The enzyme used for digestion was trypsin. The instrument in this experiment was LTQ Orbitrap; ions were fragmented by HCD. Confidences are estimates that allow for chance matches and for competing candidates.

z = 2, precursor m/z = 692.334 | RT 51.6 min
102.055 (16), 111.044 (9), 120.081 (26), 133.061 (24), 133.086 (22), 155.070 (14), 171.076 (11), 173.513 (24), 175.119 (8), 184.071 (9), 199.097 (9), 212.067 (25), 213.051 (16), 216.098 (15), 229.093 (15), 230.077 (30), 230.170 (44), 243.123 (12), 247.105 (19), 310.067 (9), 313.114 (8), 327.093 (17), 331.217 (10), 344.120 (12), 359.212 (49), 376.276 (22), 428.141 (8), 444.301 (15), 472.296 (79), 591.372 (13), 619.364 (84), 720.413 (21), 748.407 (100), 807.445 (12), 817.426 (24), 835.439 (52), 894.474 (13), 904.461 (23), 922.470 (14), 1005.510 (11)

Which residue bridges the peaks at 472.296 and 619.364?
A residue mass of 147.068, that of phenylalanine (F), matches the observed gap of 147.068.

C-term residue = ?
Asparagine, i.e. N.

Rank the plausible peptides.
(+229.16)-ELFESSTNNN [very strong]

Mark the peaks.
ion	m/z
b4	748.407
b3	619.364
b2	472.296
b5	835.439
b1	359.212
intact tag	230.170
y2-NH3	230.077
Imm-F	120.081
y1	133.061
b5-H2O	817.426
b6-H2O	904.461
a4	720.413
y2	247.105
Imm-E	102.055
a2	444.301
TN internal	216.098
y2-H2O	229.093
b6	922.470
a3	591.372
a6	894.474
y3-NH3	344.120
a5	807.445
b7-H2O	1005.510
a1	331.217

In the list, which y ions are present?
y1 and y2.

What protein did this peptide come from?
Unconventional myosin-VI (MYO6, Q9UM54), residues 619 to 628.

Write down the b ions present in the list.
b1, b2, b3, b4, b5 and b6.